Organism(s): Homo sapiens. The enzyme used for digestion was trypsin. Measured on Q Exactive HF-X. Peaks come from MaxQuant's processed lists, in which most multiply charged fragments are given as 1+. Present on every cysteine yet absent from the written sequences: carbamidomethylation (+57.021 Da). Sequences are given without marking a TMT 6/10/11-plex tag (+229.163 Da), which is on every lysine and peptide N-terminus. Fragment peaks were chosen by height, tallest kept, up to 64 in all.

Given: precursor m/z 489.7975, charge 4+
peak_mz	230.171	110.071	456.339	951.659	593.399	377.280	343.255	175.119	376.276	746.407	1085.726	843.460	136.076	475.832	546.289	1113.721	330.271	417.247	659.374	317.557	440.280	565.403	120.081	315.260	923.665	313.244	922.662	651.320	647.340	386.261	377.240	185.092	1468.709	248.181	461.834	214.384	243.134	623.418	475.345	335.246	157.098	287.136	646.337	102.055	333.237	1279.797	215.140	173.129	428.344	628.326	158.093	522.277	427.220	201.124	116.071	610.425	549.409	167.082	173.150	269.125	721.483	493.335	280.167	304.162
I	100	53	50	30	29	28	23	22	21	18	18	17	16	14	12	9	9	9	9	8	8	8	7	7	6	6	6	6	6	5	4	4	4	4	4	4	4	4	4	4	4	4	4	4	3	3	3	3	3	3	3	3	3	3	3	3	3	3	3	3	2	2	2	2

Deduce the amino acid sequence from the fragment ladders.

Precursor neutral mass is 1955.161 Da (m/z 489.7975, charge state 4+).

y fragments, read from the C-terminus, starting with one water and one proton (19.018):
y1 175.119: +156.101 = R
y2 304.162: +129.043 = E
y3 417.247: +113.085 = L/I
y4 546.289: +129.042 = E
y5 659.374: +113.085 = L/I
y6 746.407: +87.033 = S
y7 843.460: +97.053 = P
Spacing between the final y ion and MH+: 1112.71 = a gap of unknown composition

We read the b series from the N-terminus, starting from a proton (1.007):
b1 343.255: +342.248 = L/I with the terminal +229.16
b2 456.339: +113.084 = L/I
b3 593.399: +137.060 = H
b5 1113.721: +520.322 = a gap (could be K(+229.16) + Y, in either order)

Sequence with mass gaps: LLH{520.322}PSLELER. Leu and Ile weigh the same, so both are written L.

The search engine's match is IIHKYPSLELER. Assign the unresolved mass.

The gap of 520.322 is K[TMT6plex]Y, calculated 520.321.
The whole peptide comes to 1955.161 Da, against 1955.161 measured.

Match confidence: 99%
Assigned peaks:
m/z 102.06: imm(E)
m/z 110.07: imm(H)
m/z 136.08: imm(Y)
m/z 157.10: internal-PS-CO
m/z 158.09: y1-NH3
m/z 167.08: internal-PS-H2O
m/z 173.13: internal-SL-CO
m/z 175.12: y1
m/z 185.09: internal-PS
m/z 201.12: internal-SL
m/z 215.14: internal-LE-CO
m/z 230.17: intact tag
m/z 243.13: internal-LE
m/z 287.14: y2-NH3
m/z 304.16: y2
m/z 315.26: a1
m/z 317.56: b4+++
m/z 343.26: b1
m/z 417.25: y3
m/z 427.22: internal-PSLE
m/z 428.34: a2
m/z 456.34: b2
m/z 475.83: b4++
m/z 546.29: y4
m/z 565.40: a3
m/z 593.40: b3
m/z 659.37: y5
m/z 746.41: y6
m/z 843.46: y7
m/z 1085.73: a5
m/z 1113.72: b5
m/z 1279.80: b7-H2O